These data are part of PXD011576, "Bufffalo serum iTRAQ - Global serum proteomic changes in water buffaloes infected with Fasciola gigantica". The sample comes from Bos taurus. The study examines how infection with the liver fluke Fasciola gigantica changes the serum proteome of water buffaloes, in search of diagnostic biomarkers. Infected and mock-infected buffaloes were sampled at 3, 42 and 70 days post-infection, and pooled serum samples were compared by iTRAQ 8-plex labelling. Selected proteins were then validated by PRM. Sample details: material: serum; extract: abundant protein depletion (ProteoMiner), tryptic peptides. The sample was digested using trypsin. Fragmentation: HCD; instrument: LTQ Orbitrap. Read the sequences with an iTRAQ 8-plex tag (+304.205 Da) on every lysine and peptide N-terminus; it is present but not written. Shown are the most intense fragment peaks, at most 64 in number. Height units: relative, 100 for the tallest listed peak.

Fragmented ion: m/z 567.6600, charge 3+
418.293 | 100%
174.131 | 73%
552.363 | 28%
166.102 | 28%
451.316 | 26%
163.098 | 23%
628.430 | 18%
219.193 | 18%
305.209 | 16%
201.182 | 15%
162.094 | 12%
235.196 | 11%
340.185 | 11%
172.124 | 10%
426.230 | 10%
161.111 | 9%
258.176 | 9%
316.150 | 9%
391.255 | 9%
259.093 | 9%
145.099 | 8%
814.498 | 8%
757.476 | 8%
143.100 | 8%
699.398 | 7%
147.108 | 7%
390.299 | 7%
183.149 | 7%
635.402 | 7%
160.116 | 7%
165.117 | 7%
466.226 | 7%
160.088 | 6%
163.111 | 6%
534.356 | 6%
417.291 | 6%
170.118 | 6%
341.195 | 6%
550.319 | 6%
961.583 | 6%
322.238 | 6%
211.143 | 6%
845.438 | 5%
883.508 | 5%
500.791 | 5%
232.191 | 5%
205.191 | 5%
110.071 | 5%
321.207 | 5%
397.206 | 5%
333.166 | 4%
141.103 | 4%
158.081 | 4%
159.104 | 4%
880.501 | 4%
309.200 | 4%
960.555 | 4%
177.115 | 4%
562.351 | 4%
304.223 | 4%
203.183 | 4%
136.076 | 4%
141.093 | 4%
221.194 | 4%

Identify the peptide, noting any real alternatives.
LPLEGSTM[Oxidation]TK
Conf.: confident, 99%

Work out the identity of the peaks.
305.209 tag ion; 340.185 internal PLE; 341.195 y3-H2O²⁺; 390.299 a1; 397.206 internal PLEG; 418.293 b1; 451.316 y1; 534.356 y2-H2O; 552.363 y2; 628.430 b3; 635.402 y3-CH4SO; 699.398 y3; 757.476 b4; 814.498 b5; 880.501 y6-CH4SO; 883.508 b6-H2O